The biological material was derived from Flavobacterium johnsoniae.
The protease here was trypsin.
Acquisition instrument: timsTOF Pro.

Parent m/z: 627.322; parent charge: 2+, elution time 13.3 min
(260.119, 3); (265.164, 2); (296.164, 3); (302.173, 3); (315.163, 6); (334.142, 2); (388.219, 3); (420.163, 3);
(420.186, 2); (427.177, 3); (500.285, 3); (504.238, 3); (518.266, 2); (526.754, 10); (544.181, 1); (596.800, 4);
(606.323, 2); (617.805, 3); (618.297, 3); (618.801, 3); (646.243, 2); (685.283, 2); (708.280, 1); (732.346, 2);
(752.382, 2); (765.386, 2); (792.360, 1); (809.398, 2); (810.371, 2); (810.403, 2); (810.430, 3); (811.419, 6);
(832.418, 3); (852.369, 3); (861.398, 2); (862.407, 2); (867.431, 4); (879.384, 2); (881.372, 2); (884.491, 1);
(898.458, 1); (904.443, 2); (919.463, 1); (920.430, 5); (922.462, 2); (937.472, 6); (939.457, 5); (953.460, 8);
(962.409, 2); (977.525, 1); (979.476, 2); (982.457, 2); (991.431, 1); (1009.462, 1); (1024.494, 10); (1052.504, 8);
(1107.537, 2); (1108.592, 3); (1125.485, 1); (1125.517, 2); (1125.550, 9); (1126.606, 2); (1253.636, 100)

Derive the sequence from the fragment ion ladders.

Neutral mass 1252.629 Da (precursor m/z 627.322, 2+).

The y ions, taken from the C-terminus, build up from water plus a proton (19.018):
y? 765.386: +746.368 = a gap, not read here
y? 953.460: +188.074 = possibly G + M, or S + T (order not shown)
y? 1024.494: +71.034 = A
y? 1125.550: +101.056 = T
Delta mass, final y ion to intact peptide (MH+): 128.09 = K

From the N-terminus, the b series, with one proton (1.007) as its origin:
b? 388.219: +387.212 = a gap, not read here
b? 732.346: +344.127 = a gap, not read here
b? 861.398: +129.052 = E
b? 1107.537: +246.139 = possibly F + V (order not shown)
The last b ion falls 128.09 short of MH+ minus water, which corresponds to K

The complement of y 953.460 lies 87.04 from b 388.219: S
The complement of y 765.386 lies 101.04 from b 388.219: T
The complement of y 765.386 lies 243.09 from b 732.346: possibly D + Q, or E + N, or G + W (order not shown)

Putting the steps together: KTAST{243.09}E{246.139}K. This is not a full sequence.

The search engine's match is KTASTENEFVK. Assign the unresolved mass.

243.09 = EN (calculated 243.086)
246.139 = FV (calculated 246.137)
Calculated mass 1252.630 Da; observed 1252.629 Da.

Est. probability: 0.99
Fragment ions:
765.386: y6+
953.460: y8+
1024.494: y9+
1125.550: y10+
388.219: b4+
732.346: b7+
861.398: b8+
1107.537: b10+
504.238: y9-NH3++
991.431: b9-NH3+
618.801: precursor-NH3++
1253.636: precursor+
862.407: b8+ M+1